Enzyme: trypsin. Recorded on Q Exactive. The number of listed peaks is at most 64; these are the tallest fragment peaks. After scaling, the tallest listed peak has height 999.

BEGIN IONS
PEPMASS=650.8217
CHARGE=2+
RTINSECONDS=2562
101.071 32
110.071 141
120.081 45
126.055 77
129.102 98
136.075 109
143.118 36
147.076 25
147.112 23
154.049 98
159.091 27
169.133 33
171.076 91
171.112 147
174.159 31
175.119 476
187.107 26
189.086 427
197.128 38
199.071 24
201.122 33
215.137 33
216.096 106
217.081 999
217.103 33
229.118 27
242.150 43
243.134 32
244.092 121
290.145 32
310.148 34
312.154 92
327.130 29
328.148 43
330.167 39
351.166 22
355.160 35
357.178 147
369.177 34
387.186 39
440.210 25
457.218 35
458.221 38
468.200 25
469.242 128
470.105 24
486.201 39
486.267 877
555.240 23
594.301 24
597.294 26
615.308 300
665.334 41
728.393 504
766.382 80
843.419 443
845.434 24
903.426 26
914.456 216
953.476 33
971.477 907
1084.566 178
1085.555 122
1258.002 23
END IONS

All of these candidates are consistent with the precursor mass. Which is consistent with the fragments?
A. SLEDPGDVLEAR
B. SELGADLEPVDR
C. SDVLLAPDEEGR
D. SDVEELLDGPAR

SELGADLEPVDR, labeled B.

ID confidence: 99%
Fragment ions: 143.12 (LG-CO internal), 169.13 (PV-CO internal), 171.11 (LG internal), 175.12 (y1), 189.09 (a2), 197.13 (PV internal), 199.07 (b2-H2O), 201.12 (DL-CO internal), 215.14 (EL-CO internal), 217.08 (b2), 229.12 (DL internal), 242.15 (LGA internal), 243.13 (EL internal), 244.09 (GAD internal), 290.15 (y2), 312.15 (b3-H2O), 330.17 (b3), 357.18 (LGAD internal), 369.18 (b4-H2O), 387.19 (b4), 440.21 (b5-H2O), 458.22 (b5), 469.24 (y4-NH3), 486.27 (y4), 555.24 (b6-H2O), 597.29 (y5-H2O), 615.31 (y5), 728.39 (y6), 843.42 (y7), 914.46 (y8), 953.48 (y9-H2O), 971.48 (y9), 1084.57 (y10)